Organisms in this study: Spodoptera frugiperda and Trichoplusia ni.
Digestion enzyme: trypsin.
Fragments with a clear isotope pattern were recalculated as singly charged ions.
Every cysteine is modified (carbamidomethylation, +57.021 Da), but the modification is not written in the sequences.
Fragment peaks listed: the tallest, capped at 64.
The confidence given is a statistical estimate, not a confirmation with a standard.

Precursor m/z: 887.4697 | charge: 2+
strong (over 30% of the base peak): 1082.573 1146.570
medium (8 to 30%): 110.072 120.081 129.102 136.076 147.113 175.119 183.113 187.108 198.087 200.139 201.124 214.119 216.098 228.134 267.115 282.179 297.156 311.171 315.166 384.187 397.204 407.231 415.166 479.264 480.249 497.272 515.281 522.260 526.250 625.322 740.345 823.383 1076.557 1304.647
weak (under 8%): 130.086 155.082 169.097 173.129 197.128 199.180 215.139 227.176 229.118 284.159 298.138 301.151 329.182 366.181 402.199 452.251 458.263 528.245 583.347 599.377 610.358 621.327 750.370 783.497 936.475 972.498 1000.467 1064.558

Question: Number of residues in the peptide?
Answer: A total of 16 residues.

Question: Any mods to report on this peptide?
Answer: Yep: deamidation on N13 and oxidation on M14.

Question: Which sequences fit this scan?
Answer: LSVNTIPGIEEVN(deam)M(ox)IK [0.98]

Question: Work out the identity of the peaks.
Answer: 1082.57 y10-CH4SO, 1146.57 y10, 497.27 b5-H2O, 201.12 b2, 282.18 b3-H2O, 311.17 internal NTI-H2O, 129.10 y1-H2O, 147.11 y1, 397.20 b4-NH3, 297.16 internal VNT-H2O, 522.26 y4, 625.32 internal PGIEEV, 526.25 internal PGIEE, 515.28 b5, 315.17 internal VNT, 183.11 b2-H2O, 407.23 y3, 621.33 y5, 329.18 internal NTI, 130.09 y1-NH3, 458.26 y4-CH4SO, 610.36 b6-H2O, 402.20 internal SVNT, 173.13 a2, 301.15 internal SVN, 750.37 y6